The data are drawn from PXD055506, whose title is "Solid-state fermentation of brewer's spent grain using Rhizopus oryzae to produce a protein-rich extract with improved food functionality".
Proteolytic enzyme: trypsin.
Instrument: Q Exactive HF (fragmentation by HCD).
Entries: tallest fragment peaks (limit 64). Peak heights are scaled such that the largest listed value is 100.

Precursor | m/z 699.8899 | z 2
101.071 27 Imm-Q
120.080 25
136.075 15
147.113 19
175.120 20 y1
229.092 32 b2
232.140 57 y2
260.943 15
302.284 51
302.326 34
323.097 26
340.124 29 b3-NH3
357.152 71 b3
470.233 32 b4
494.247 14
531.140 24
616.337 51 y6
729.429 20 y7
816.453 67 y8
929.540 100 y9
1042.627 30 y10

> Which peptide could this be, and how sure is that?
NNQILSLGLVDGR (99%)

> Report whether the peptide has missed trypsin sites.
Missed cleavages: none.

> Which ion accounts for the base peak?
Ion y9 is the peak at m/z 929.540: the last 9 residues (LSLGLVDGR), charge 1+.

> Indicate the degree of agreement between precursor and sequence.
Theory gives m/z 699.8886; the error is then +1.8 ppm.

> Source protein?
5-methyltetrahydropteroyltriglutamate--homocysteine S-methyltransferase (G6F51_003186, A0A9P7CEN1, Rhizopus oryzae), residues 288 to 300.